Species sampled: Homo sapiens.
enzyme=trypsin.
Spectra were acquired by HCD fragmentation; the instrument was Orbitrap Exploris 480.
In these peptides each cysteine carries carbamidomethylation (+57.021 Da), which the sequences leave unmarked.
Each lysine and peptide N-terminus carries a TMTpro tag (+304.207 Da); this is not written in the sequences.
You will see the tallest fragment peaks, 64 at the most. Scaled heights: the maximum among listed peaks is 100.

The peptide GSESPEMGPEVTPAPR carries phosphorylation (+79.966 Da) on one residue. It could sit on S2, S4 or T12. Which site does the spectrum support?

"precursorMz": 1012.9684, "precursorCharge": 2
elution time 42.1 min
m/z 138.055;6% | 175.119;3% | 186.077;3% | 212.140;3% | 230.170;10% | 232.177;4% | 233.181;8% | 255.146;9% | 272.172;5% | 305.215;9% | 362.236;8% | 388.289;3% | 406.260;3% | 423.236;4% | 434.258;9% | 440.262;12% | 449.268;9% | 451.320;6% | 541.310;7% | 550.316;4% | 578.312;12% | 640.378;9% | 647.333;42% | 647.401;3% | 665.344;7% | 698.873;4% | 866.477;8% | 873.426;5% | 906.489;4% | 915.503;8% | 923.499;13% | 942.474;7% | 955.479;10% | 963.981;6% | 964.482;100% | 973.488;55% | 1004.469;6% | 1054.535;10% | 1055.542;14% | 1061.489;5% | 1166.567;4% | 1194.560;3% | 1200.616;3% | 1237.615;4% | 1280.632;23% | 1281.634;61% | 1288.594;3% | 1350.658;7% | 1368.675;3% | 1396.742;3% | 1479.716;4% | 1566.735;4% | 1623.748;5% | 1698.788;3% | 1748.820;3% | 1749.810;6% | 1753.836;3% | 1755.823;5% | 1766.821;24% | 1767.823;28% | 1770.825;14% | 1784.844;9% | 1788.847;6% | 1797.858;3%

A modification at S4 accounts for b2 at 449.268 and b3 at 578.312, whereas one at S2 does not. Judged by y9 at 923.499, y10 at 1054.535 and y12 at 1280.632, the fit is to S4 and not to T12. The modification is assigned to S4: GSES(ph)PEMGPEVTPAPR.

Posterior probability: 0.99
Ion assignments: [(175.119, "y1"), (255.146, "y2-NH3"), (272.172, "y2"), (305.215, "cleaved tag"), (362.236, "b1"), (423.236, "y4-NH3"), (440.262, "y4"), (449.268, "b2"), (541.310, "y5"), (550.316, "a3"), (578.312, "b3"), (640.378, "y6"), (647.333, "b4-H3PO4"), (866.477, "y8"), (873.426, "b6-H3PO4"), (923.499, "y9"), (963.981, "p-H3PO4^2"), (1054.535, "y10"), (1061.489, "b8-H3PO4"), (1280.632, "y12")]